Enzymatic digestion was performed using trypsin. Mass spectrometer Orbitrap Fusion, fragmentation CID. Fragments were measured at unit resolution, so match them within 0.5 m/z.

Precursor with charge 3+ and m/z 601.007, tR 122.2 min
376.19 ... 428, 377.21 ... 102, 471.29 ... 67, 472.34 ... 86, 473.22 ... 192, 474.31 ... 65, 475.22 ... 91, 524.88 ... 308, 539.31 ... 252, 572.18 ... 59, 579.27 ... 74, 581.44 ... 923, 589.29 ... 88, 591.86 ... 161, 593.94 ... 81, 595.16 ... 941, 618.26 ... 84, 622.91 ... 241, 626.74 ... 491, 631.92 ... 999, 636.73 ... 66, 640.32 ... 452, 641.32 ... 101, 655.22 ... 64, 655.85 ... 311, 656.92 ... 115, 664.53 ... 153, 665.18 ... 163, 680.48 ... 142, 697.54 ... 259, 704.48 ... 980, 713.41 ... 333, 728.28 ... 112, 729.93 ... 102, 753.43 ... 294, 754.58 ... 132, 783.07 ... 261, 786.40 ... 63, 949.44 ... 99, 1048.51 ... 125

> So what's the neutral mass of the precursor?
With 1.00728 as the proton mass, (m/z − 1.00728) × 3 = 1799.999 Da.

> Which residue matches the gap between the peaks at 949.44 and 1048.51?
The two peaks differ by 99.07; this matches valine (V), residue mass 99.07.

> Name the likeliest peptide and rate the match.
(tmt)-AEIENYVLTYK(tmt) (99%)

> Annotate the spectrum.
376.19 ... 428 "y(1)+", 377.21 ... 102 "y(1)+ M+1", 471.29 ... 67 "?", 472.34 ... 86 "?", 473.22 ... 192 "?", 474.31 ... 65 "?", 475.22 ... 91 "b(6)++", 524.88 ... 308 "b(7)++", 539.31 ... 252 "y(2)+", 572.18 ... 59 "b(8)-H2O++", 579.27 ... 74 "?", 581.44 ... 923 "b(8)++", 589.29 ... 88 "?", 591.86 ... 161 "?", 593.94 ... 81 "?", 595.16 ... 941 "p-H2O+++", 618.26 ... 84 "?", 622.91 ... 241 "b(9)-H2O++", 626.74 ... 491 "?", 631.92 ... 999 "b(9)++", 636.73 ... 66 "?", 640.32 ... 452 "y(3)+", 641.32 ... 101 "y(3)+ M+1", 655.22 ... 64 "?", 655.85 ... 311 "?", 656.92 ... 115 "?", 664.53 ... 153 "?", 665.18 ... 163 "?", 680.48 ... 142 "?", 697.54 ... 259 "?", 704.48 ... 980 "b(10)-H2O++", 713.41 ... 333 "b(10)++", 728.28 ... 112 "?", 729.93 ... 102 "?", 753.43 ... 294 "y(4)+", 754.58 ... 132 "y(4)+ M+1", 783.07 ... 261 "?", 786.40 ... 63 "b(5)+", 949.44 ... 99 "b(6)+", 1048.51 ... 125 "b(7)+"